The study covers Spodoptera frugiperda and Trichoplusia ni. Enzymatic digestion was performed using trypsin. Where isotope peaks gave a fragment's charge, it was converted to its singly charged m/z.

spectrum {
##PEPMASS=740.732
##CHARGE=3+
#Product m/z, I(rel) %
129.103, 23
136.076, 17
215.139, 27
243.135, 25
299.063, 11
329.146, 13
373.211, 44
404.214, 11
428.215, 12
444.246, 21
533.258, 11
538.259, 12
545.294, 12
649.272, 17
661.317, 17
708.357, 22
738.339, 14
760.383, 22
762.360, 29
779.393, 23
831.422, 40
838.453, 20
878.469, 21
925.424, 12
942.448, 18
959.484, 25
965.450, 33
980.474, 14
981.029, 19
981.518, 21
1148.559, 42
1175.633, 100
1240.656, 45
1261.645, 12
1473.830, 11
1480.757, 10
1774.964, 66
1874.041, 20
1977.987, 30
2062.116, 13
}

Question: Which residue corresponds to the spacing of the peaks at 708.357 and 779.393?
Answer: Delta = 71.036; match: alanine (A) (residue mass 71.037).

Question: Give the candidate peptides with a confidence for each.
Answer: ASTSVVSN(deam)GLKPTVVAYTAPEK (good, 95%)

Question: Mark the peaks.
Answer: 373.21 y3, 444.25 y4, 708.36 y6, 779.39 y7, 878.47 y8, 1175.63 y11, 1473.83 y14, 1774.96 y17, 1874.04 y18, 981.03 y19++, 2062.12 y20, 545.29 b6, 838.45 b17++, 129.10 y1-H2O, 762.36 y7-NH3, 329.15 b4-H2O, 428.22 b5-H2O, 136.08 imm Y

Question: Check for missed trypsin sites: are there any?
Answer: Count: 0.